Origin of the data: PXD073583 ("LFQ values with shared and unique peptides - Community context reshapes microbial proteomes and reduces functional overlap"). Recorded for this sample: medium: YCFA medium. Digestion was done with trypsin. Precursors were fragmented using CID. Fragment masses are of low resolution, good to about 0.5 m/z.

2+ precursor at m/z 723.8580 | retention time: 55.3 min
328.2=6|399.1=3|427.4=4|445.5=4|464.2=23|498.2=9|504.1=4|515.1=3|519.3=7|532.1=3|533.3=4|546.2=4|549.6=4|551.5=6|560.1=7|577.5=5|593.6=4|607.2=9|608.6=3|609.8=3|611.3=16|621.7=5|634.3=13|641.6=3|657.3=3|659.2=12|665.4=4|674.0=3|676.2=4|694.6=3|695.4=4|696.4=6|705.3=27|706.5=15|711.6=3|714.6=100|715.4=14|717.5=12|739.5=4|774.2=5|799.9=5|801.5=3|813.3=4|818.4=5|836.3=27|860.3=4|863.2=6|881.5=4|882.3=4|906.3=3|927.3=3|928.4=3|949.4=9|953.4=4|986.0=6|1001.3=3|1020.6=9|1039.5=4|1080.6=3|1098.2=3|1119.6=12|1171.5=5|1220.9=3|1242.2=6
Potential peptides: {"DLVVAIDSDENTR": "99%"}
Modified residues: none
Theoretical neutral mass: 1445.6998 Da
Error: +1.1 ppm
Protein's organism: Butyrivibrio fibrisolvens
Precursor neutral mass: 1445.701 Da
Peak annotations:
mz,ion
519.3,y4
634.3,y5
836.3,y7
949.4,y8
1020.6,y9
1119.6,y10
328.2,b3
427.4,b4
498.2,b5
611.3,b6
813.3,b8
1171.5,b11
818.4,y7-H2O
1039.5,b10-H2O
714.6,parent-H2O++